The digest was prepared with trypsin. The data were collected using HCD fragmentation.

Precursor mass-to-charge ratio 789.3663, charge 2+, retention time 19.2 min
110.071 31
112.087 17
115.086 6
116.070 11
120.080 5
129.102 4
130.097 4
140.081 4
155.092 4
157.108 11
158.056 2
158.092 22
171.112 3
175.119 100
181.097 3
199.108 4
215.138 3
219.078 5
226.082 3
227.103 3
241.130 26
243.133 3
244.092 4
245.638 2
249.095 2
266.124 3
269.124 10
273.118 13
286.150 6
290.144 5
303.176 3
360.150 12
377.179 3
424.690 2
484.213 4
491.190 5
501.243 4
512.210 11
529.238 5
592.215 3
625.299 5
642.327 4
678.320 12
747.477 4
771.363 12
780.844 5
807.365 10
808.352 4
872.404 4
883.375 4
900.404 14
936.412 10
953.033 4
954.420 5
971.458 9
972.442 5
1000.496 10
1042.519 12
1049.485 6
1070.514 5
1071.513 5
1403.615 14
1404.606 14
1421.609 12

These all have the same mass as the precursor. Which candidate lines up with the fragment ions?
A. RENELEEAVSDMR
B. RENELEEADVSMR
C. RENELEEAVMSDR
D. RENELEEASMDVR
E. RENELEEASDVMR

C, that is, RENELEEAVMSDR. Matched fragment ions of the b and y series: 14 for A, 13 for B, 16 for C, 13 for D and 13 for E.

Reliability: 0.99
Annotation: 175.119 y1, 290.144 y2, 377.179 y3, 678.320 y6, 807.365 y7, 936.412 y8, 1049.485 y9, 1421.609 y12, 286.150 b2, 529.238 b4, 642.327 b5, 771.363 b6, 900.404 b7, 971.458 b8, 1070.514 b9, 1403.615 b12, 157.108 y1-H2O, 158.092 y1-NH3, 273.118 y2-NH3, 360.150 y3-NH3, 491.190 y4-NH3, 1404.606 y12-NH3, 269.124 b2-NH3, 512.210 b4-NH3, 625.299 b5-NH3, 883.375 b7-NH3, 954.420 b8-NH3, 501.243 a4, 1042.519 a9, 780.844 p-NH3++, 171.112 int AV, 215.138 int EL-CO, 219.078 int MS, 226.082 int EN-H2O, 243.133 int EL, 244.092 int EN, 112.087 imm(R-NH3), 1071.513 b9 isotope